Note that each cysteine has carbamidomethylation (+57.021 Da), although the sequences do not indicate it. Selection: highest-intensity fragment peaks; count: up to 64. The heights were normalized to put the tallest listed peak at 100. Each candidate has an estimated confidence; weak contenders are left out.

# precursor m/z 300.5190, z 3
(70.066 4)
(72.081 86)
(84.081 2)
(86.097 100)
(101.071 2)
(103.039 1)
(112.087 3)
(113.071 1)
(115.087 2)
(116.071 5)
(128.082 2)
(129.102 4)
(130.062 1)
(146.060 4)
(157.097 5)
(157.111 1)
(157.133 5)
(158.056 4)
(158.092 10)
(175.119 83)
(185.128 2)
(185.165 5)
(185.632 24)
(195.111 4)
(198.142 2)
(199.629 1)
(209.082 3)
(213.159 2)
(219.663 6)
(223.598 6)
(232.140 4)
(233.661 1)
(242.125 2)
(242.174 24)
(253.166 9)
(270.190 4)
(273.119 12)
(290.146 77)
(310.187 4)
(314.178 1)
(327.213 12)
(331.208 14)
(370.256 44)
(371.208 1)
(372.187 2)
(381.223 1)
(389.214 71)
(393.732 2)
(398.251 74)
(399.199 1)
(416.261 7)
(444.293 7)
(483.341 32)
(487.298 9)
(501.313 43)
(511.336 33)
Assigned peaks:
mz,ion
175.119,y1
290.146,y2
389.214,y3
195.111,y3++
393.732,y7++
270.190,b2
327.213,b3
398.251,b4
199.629,b4++
511.336,b5
158.092,y1-NH3
273.119,y2-NH3
371.208,y3-H2O
372.187,y3-NH3
253.166,b2-NH3
310.187,b3-NH3
381.223,b4-NH3
370.256,a4
483.341,a5
157.133,internal AL-CO
185.128,internal AL
185.165,internal LV-CO
213.159,internal LV
72.081,imm(V)
86.097,imm(L/I)
112.087,imm(R-NH3)
Proposed peptide: LRGALVDR
Match confidence: 99%
Precursor error: +0.4 ppm
Intensity explained: 78%
Cleavages seen: 7 of 7
Order taken from the database: none

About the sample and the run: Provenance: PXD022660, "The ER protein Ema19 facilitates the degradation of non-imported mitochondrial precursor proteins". The study covers Chlamydomonas reinhardtii and Saccharomyces cerevisiae. Sample conditions: material: cell lysate; medium: full medium with 2% glucose; extract: GFP-Trap co-immunoprecipitation, on-bead tryptic digest. Digest: trypsin. The instrument was Q Exactive HF. Fragments with a clear isotope pattern were recalculated as singly charged ions.